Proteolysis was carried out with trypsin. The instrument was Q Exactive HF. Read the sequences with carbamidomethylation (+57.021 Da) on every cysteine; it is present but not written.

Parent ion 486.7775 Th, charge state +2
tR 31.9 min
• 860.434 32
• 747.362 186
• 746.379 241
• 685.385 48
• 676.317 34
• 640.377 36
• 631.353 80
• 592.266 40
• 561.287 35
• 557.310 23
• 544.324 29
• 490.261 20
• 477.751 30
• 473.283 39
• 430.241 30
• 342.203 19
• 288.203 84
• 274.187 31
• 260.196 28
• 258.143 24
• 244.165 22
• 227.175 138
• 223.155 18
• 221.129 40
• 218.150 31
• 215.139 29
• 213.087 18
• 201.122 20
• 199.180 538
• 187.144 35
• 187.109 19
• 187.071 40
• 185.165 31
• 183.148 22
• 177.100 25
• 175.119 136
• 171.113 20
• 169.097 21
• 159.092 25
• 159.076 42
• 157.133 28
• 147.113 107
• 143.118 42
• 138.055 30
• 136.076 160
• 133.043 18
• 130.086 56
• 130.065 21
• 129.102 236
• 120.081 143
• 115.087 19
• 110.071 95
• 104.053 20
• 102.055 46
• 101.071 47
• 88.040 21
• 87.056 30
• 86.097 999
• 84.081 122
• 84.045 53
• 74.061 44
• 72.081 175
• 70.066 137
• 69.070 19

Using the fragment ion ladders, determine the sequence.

Taking the precursor at m/z 486.7775 with its charge of 2+, we get a neutral mass of 971.540 Da.

From the C-terminus, the y series, with water plus one proton (19.018) as its origin:
y1 175.119: +156.101 = R
y2 288.203: +113.084 = L/I
y4 473.283: +185.080 = tentatively A + N, or G + Q, order unknown
y5 544.324: +71.041 = A
y6 631.353: +87.029 = S
y7 746.379: +115.026 = D
From the final y ion to the full peptide (MH+): 226.17 = a gap consistent with L/I + L/I

From a start of one proton (1.007), the b ions read from the N-terminal end:
b2 227.175: +226.168 = a gap consistent with L/I + L/I
b3 342.203: +115.028 = D

Together the steps give [226.168 Da]DSA[185.080 Da]LR, with each open stretch written as its mass. I and L are not distinguished.

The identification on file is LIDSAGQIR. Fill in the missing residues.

LI weighs 226.168, for the gap of 226.168.
GQ weighs 185.080, for the gap of 185.080.
Peptide mass: 971.540 Da (calculated).

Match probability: 99%
Identified fragments: y1+ (175.119), y2+ (288.203), y4+ (473.283), y5+ (544.324), y6+ (631.353), y7+ (746.379), y8++ (430.241), b2+ (227.175), b3+ (342.203), a2+ (199.180), internal SA (159.076), Q-NH3 immonium (84.045), L/I immonium (86.097), D immonium (88.040), Q immonium (101.071)